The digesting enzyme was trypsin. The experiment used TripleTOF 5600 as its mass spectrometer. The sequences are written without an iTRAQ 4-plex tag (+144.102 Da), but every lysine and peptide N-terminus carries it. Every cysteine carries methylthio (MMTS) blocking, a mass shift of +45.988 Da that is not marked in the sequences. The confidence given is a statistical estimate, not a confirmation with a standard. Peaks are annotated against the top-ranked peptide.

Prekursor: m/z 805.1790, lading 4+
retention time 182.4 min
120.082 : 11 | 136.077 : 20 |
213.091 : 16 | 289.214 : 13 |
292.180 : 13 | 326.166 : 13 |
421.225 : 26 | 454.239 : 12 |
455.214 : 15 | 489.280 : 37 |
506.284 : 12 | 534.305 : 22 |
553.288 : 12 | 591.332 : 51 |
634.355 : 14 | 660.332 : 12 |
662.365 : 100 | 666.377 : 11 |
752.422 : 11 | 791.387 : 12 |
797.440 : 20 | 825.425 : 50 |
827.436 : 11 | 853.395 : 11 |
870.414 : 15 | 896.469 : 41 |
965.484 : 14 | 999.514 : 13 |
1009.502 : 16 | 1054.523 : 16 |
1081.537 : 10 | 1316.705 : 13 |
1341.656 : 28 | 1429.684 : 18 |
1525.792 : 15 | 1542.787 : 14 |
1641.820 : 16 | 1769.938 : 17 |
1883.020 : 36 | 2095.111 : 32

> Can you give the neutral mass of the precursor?
3216.687 Da, which is the difference m/z − 1.00728 multiplied by 4.

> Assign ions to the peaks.
489.280  y4
1429.684  y11
1542.787  y12 +I
1641.820  y13 +V
1769.938  y14 +Q
1883.020  y15 +I
999.514  y16^2+ +D
2095.111  y17 +P
292.180  b1 +F
421.225  b2 +E
534.305  b3 +L
591.332  b4 +G
662.365  b5 +A
825.425  b6 +Y
896.469  b7 +A
1341.656  y10-NH3
797.440  a6
120.082  Imm-F
136.077  Imm-Y

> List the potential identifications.
FELGAYALNPDIQVIAPWREWDLNSR - 0.98

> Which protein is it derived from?
Argininosuccinate synthase (argG, A0A2W1KJF1), residues 127 to 152.